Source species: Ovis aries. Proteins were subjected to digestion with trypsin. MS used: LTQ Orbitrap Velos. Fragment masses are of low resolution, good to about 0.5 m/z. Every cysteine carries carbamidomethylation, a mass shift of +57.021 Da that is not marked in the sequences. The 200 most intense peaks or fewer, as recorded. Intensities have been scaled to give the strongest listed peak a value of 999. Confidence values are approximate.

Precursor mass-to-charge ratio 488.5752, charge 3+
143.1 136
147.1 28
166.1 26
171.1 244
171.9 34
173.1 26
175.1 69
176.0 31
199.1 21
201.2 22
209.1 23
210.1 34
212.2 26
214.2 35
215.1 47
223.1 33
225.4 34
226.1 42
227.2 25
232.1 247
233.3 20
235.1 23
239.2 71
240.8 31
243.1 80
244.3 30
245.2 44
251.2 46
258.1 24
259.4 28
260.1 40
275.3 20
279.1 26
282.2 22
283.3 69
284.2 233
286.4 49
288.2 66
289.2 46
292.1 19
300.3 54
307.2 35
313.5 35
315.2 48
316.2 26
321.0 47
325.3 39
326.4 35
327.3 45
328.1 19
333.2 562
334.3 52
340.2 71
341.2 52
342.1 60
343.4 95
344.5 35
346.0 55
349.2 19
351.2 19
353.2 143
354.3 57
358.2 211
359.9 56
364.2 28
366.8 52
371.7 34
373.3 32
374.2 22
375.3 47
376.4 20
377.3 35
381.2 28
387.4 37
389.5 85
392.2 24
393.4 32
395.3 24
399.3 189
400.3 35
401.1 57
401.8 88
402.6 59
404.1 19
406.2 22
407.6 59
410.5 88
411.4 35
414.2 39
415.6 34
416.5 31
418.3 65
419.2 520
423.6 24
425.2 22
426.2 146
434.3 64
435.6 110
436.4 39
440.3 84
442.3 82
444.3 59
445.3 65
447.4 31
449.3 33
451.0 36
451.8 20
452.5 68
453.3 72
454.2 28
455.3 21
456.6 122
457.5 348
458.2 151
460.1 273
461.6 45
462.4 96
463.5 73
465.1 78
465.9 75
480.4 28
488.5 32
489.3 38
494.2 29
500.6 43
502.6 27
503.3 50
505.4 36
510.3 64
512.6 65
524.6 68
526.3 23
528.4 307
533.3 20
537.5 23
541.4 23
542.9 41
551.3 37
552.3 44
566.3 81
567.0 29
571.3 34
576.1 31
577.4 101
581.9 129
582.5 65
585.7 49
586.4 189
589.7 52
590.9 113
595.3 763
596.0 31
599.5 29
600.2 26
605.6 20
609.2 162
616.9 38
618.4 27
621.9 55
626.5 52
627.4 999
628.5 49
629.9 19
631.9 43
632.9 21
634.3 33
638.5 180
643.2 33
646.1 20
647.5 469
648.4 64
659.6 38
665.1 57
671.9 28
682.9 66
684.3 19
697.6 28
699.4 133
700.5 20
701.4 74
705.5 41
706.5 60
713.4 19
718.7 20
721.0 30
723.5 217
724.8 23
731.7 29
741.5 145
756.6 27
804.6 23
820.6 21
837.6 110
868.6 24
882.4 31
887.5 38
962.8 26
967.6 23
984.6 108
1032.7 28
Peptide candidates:
#1 GLIDEVNQDFTGR (99%)
Elemental formula: C62H98N18O23; Monoisotopic mass: 1462.7052 Da; Precursor error: -1.0 ppm; Bonds covered: 11 of 12; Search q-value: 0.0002; Precursor neutral mass: 1462.704 Da
Ion assignments: 627.4 b6, 595.3 y5, 333.2 y3, 419.2 y7^2, 647.5 y11^2, 528.4 b5, 232.1 y2, 171.1 b2, 284.2 b3, 723.5 y6, 399.3 b4, 638.5 y11-H2O^2, 426.2 b8-H2O^2, 741.5 b7, 353.2 y6-H2O^2, 143.1 a2, 581.9 y10-H2O^2, 590.9 y10^2, 837.6 y7, 435.6 b8^2, 984.6 b9, 577.4 y5-H2O, 566.3 b10^2, 175.1 y1, 628.5 b6 M+1, 400.3 b4 M+1